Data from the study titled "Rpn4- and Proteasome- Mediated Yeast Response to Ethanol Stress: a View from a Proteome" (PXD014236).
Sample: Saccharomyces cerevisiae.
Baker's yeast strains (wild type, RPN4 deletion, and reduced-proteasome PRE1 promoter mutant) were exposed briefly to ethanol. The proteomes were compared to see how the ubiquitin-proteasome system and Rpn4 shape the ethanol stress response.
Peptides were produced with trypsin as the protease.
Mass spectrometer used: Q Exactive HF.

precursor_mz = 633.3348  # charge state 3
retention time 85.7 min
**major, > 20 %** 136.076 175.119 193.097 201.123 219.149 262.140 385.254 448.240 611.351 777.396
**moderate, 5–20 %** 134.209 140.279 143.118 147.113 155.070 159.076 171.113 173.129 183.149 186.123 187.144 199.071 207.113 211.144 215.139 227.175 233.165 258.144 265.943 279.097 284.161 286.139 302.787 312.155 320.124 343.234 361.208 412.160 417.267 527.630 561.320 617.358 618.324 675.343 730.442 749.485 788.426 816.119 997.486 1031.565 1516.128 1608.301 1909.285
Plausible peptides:
1. GKFDGILGLGYDTISVDK	very strong
Mods: none; Formula: C86H136N20O28; Calculated monoisotopic mass: 1896.9833 Da; Error: -0.4 ppm; Explained intensity: 40%; Backbone bonds with an ion: 10 of 17; Taxon: Saccharomyces cerevisiae; Precursor neutral mass: 1896.983 Da; Cleavage: one end was not made by the enzyme; Residues the ladder does not order: G1-K2, F3-I6, L7-G8, G10-Y11, D12-T13
Peak annotations:
136.08,Y immonium
147.11,y(1)+
186.12,b(2)+
262.14,y(2)+
286.14,int(DGI)
320.12,int(FDG)
361.21,y(3)+
448.24,y(4)+
561.32,y(5)+
618.32,b(6)+
777.40,y(7)+
788.43,b(8)+
997.49,y(9)+